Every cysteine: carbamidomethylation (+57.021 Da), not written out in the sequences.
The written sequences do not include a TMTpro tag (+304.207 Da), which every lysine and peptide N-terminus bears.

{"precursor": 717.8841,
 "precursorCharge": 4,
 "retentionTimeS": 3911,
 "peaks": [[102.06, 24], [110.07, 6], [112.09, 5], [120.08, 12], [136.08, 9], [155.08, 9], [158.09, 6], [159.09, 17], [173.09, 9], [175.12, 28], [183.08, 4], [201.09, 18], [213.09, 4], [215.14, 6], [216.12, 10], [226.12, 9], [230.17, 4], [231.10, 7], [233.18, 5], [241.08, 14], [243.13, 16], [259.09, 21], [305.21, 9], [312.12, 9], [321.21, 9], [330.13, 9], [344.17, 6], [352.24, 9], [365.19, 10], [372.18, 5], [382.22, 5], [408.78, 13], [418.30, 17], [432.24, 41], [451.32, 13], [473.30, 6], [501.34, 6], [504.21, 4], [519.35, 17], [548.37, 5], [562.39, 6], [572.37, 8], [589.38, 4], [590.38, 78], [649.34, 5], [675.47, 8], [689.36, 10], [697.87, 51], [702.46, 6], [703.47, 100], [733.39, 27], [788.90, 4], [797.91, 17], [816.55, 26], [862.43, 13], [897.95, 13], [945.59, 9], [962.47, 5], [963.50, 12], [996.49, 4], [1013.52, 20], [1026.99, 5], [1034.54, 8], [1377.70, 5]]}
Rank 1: LTAIIEEAEEAPGARPQLQDAWR
Estimated probability: 0.99
PTMs: only the fixed ones
Formula: C120[13C]7H203N33[15N]2O40
Calculated monoisotopic mass: 2867.5102 Da
Error: -1.0 ppm
Bonds covered: 15 of 22
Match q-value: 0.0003
Source protein: Epiplakin (EPPK1, P58107)
Taxon: Homo sapiens
Fragment ions: {"y1": 175.12, "y3": 432.24, "y8": 1013.52, "y11^2+": 649.34, "y12^2+": 697.87, "y13^2+": 733.39, "y14^2+": 797.91, "y15^2+": 862.43, "y16^2+": 897.95, "y17^2+": 962.47, "y18^2+": 1026.99, "b1": 418.30, "b2": 519.35, "b3": 590.38, "b4": 703.47, "b5": 816.55, "b6": 945.59, "y1-NH3": 158.09, "y2-NH3": 344.17, "y8-NH3": 996.49, "y12-NH3": 1377.70, "y12-NH3^2+": 689.36, "y14-H2O^2+": 788.90, "b2-H2O": 501.34, "b3-H2O": 572.37, "a3": 562.39, "a4": 675.47, "internal-PG": 155.08, "internal-TA": 173.09, "internal-EA-H2O": 183.08, "internal-EA": 201.09, "internal-IE-CO": 215.14, "internal-PQ": 226.12, "internal-EE-CO": 231.10, "internal-EE-H2O": 241.08, "internal-IE": 243.13, "internal-EE": 259.09, "internal-EEA-H2O": 312.12, "internal-EEA": 330.13, "internal-IEE": 372.18, "internal-RPQ": 382.22, "imm E": 102.06, "imm R-NH3": 112.09, "imm W": 159.09, "whole tag": 305.21}

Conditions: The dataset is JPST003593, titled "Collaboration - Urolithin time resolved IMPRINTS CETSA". Sample source (organism): Homo sapiens. Digest: trypsin. Mass spectrometer Q Exactive, fragmentation HCD.